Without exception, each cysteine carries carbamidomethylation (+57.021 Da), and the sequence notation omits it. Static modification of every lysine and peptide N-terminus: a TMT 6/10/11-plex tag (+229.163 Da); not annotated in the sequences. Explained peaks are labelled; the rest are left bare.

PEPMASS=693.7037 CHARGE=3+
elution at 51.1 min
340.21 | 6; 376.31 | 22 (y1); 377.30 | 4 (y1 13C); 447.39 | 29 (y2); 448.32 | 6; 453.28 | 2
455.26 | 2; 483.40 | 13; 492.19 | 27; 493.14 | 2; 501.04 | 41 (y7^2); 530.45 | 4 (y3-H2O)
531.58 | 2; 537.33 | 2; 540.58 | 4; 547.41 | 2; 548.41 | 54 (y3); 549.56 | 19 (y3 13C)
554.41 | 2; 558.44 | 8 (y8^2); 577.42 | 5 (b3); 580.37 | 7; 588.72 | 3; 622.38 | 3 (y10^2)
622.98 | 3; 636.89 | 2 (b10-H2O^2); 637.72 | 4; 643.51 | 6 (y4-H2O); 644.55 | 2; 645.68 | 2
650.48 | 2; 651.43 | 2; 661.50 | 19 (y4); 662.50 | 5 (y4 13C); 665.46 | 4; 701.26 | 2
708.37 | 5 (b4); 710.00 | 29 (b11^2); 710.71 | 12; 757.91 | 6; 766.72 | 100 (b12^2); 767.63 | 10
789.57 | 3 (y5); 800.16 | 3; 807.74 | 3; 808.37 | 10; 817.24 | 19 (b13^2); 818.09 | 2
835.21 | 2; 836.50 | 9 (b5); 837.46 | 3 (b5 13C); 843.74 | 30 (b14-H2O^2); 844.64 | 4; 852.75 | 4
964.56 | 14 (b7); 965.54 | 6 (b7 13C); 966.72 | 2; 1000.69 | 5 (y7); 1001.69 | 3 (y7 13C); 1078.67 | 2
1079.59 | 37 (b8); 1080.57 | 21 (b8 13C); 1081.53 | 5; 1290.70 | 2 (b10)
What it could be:
#1 AFEMQGADPNQLTAK (prob. 0.99)
Modifications: only the fixed ones; Formula: C85[13C]8H149N21[15N]2O28S; Calculated monoisotopic mass: 2078.0872 Da; Error: +1.0 ppm; Backbone bonds with an ion: 10 of 14

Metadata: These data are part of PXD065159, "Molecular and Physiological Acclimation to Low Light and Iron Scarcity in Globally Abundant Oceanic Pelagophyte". Source organism: Pelagomonas calceolata. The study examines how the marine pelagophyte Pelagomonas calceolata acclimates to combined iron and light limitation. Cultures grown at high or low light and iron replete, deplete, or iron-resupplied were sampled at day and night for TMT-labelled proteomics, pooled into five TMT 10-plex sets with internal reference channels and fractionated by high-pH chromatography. Conditions of this sample: strain: CCMP1756; material: cells; medium: Aquil synthetic seawater; mixed conditions: iron replete, deplete and resupply at high and low light, day and night, plus pooled reference; fraction: 9. The sample was digested using trypsin. The peptide ions were fragmented by CID; the mass spectrometer was LTQ Orbitrap Velos. MS2 resolution: low (0.5 m/z tolerance).